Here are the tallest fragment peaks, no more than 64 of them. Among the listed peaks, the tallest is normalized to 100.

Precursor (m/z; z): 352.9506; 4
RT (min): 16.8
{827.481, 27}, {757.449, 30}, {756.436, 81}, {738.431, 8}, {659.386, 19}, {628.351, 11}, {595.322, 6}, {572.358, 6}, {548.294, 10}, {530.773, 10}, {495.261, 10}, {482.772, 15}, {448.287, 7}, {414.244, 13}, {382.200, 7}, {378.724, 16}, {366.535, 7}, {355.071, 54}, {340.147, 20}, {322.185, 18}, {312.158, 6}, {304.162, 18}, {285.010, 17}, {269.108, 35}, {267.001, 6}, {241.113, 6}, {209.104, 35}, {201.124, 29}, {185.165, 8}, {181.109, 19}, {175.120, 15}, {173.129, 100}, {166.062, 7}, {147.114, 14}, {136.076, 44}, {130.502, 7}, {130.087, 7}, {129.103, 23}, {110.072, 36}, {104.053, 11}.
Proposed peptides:
#1 LSIMHAPSARPTK (99%)
Precursor mass error: +5.4 ppm; Measured neutral mass: 1407.773 Da
Marked peaks:
173.129 a2
756.436 y7
110.072 Imm-H
269.108 internal-MH
209.104 internal-HA
201.124 b2
827.481 y8
129.103 y1-H2O
340.147 internal-MHA
181.109 internal-HA-CO
659.386 y6
322.185 y9(3+)
378.724 y7(2+)
482.772 y9(2+)
147.114 y1
414.244 y8(2+)
104.053 Imm-M
548.294 y10(2+)
738.431 y7-H2O
130.087 y1-NH3
241.113 internal-MH-CO
572.358 y5

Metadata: Derived from Saccharomyces cerevisiae. The sample: material: mitochondria; genotype: wild type; method: Orbitrap Exploris 480, DDA positive mode. Proteolytic enzyme: trypsin. Which fragmentation method? HCD.